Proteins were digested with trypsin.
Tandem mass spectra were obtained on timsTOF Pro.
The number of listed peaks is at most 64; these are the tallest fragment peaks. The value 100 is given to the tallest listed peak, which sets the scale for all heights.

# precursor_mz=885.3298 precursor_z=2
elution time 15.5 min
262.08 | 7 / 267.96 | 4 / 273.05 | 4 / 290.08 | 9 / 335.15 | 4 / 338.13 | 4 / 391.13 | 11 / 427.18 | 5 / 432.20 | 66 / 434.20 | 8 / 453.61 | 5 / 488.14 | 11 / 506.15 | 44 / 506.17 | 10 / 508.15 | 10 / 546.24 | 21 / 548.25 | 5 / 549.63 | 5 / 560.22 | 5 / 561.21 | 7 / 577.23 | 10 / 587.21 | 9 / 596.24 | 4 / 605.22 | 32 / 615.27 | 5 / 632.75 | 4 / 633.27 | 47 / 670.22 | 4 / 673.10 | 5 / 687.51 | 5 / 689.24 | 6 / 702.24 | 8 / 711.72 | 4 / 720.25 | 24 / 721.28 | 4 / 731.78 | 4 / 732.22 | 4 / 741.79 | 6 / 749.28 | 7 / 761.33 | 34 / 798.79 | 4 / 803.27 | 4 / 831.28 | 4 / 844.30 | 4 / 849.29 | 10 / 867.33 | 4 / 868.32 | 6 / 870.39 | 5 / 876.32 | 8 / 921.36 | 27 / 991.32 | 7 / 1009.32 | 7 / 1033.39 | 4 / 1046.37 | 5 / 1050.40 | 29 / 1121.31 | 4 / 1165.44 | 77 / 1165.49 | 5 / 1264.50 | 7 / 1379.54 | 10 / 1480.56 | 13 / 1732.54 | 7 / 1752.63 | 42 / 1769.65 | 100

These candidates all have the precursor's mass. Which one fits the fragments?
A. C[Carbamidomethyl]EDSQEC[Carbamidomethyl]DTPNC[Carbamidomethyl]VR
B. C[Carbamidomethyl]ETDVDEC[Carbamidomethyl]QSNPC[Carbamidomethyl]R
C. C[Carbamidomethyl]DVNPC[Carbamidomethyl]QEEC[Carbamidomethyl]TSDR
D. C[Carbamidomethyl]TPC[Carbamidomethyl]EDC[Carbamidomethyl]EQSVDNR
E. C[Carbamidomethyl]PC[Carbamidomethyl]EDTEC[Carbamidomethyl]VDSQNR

Best fit: B
Matched b and y ions: 3 for A, 19 for B, 0 for C, 1 for D and 0 for E.

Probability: 99%
What each peak is: 335.15 y2, 432.20 y3, 546.24 y4, 633.27 y5, 761.33 y6, 921.36 y7, 1050.40 y8, 1165.44 y9, 1264.50 y10, 632.75 y10²⁺, 1379.54 y11, 1480.56 y12, 290.08 b2, 391.13 b3, 506.15 b4, 605.22 b5, 720.25 b6, 849.29 b7, 1009.32 b8, 615.27 y5-H2O, 1033.39 y8-NH3, 731.78 y12-H2O²⁺, 488.14 b4-H2O, 587.21 b5-H2O, 702.24 b6-H2O, 831.28 b7-H2O, 991.32 b8-H2O, 262.08 a2, 577.23 a5, 876.32 prec-H2O²⁺, 1769.65 prec